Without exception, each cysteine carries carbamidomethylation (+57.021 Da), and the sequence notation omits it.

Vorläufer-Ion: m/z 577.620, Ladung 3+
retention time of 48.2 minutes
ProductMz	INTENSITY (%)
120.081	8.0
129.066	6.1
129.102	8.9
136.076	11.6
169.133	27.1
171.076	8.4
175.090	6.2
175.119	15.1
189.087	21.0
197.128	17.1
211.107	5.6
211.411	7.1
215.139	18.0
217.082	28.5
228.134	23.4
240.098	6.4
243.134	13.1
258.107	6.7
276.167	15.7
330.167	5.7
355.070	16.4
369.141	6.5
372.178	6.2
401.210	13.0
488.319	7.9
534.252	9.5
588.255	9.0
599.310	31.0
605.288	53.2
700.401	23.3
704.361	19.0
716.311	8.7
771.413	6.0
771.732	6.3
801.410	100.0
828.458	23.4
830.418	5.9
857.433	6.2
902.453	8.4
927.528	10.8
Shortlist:
1) SELEEQLTPVAEETR [very high]
Calculated mass: 1729.8370 Da
Backbone bonds with an ion: 11 of 14
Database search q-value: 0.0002
Organism: Homo sapiens
Neutral mass: 1729.838 Da
Residues the ladder does not order: S1-E2
Fragment assignments: [(169.133, "internal-PV-CO"), (175.119, "y1"), (189.087, "a2"), (197.128, "internal-PV"), (215.139, "internal-LT"), (217.082, "b2"), (240.098, "internal-EQ-H2O"), (243.134, "internal-EL"), (258.107, "internal-EQ"), (276.167, "y2"), (330.167, "b3"), (372.178, "internal-ELE"), (401.210, "y7²⁺"), (534.252, "y4"), (588.255, "b5"), (605.288, "y5"), (704.361, "y6"), (716.311, "b6"), (801.410, "y7"), (902.453, "y8")]

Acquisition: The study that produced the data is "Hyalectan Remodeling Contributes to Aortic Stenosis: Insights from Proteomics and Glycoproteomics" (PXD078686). Taxonomy: Homo sapiens. Experimental condition: material: aortic valve leaflet; extract: 4 M guanidine hydrochloride extract (core matrisome), deglycosylated. For digestion, trypsin was used. Instrument and fragmentation method: Q Exactive HF, HCD.